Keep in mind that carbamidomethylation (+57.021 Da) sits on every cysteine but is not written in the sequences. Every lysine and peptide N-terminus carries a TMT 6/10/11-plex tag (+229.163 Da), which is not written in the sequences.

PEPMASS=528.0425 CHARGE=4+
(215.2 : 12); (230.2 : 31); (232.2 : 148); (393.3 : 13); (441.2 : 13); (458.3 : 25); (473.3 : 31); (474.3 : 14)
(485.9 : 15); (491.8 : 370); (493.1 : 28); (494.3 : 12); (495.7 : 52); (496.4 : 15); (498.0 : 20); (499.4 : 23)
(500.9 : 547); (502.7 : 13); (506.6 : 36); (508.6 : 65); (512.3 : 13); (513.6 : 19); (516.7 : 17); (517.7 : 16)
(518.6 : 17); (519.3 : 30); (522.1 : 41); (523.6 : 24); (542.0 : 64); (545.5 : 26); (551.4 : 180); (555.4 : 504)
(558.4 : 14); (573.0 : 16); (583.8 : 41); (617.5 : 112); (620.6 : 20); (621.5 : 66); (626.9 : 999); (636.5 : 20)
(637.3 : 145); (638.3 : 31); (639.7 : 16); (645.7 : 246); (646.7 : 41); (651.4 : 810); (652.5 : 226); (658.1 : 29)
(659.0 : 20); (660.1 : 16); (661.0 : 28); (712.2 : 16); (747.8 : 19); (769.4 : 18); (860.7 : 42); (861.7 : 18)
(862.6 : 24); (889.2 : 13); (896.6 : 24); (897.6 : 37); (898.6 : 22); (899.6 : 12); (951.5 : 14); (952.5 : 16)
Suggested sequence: YEDKDGKQPEGR (0.99)
Modifications: only the fixed ones | Formula: C83[13C]12H152N21[15N]3O29 | Calculated mass: 2108.1471 Da | Precursor error: -2.9 ppm | Share of listed intensity explained: 58% | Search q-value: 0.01 | Protein match: Aflatoxin B1 aldehyde reductase member 2 (Akr7a2, Q8CG45) | Location: 247-258 | Species: Rattus norvegicus | Neutral mass: 2108.141 Da
Annotated peaks: 626.9 is b10 3+; 500.9 is y7 2+; 555.4 is b5 2+; 491.8 is y9 3+; 645.7 is b11 3+; 551.4 is b8 3+; 232.2 is y2; 637.3 is b3; 522.1 is b2; 638.3 is b3 isotope; 458.3 is y4

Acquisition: The biological material was derived from Rattus norvegicus. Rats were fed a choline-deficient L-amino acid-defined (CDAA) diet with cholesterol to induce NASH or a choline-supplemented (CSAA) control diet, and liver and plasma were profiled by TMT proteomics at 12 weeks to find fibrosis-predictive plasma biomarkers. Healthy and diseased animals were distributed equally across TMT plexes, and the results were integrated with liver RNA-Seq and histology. Recorded for this sample: strain: Han Wistar (RjHan:WI); time: 12 weeks on diet; diet: CDAA and CSAA animals mixed in one TMT plex. Cleavage enzyme: trypsin. For these measurements the instrument was Orbitrap Fusion Lumos and fragmentation was done by CID. Fragment tolerance: 0.5 m/z.